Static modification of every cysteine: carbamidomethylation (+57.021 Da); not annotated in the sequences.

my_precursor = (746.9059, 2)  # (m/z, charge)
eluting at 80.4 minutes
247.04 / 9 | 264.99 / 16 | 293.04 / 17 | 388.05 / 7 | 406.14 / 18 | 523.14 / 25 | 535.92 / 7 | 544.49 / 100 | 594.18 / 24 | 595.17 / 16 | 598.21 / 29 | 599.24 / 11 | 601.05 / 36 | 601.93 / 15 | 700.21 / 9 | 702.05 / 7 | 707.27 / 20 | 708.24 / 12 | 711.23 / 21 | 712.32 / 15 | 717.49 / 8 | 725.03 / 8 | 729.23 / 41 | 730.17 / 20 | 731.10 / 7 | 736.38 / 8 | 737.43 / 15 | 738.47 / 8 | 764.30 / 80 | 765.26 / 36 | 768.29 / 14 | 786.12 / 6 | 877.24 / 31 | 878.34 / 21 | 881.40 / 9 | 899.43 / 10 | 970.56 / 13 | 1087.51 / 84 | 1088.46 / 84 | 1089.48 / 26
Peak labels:
264.99 a2
293.04 b2
388.05 b3-H2O
406.14 b3
523.14 y4
544.49 y10(2+)
594.18 y5
598.21 b5-H2O
599.24 b5-H2O 13C
601.05 y11(2+)
707.27 y6
708.24 y6 13C
711.23 b6-H2O
729.23 b6
730.17 b6 13C
764.30 y7
765.26 y7 13C
768.29 b7-H2O
877.24 y8
878.34 y8 13C
881.40 b8-H2O
899.43 b8
970.56 b9
1087.51 y10
Match: EYLPILGLADFNK [almost certain, 99%]
Modifications: none; Molecular formula: C71H109N15O20; Precursor mass error: -0.1 ppm; Intensity explained: 74%; Backbone bonds with an ion: 7 of 12; Order not fixed by the main ion series: E1-Y2, P4-I5, D10-K13

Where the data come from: Proteins were proteolysed with trypsin. MS2 fragmentation method: CID. Fragment tolerance: 0.5 m/z.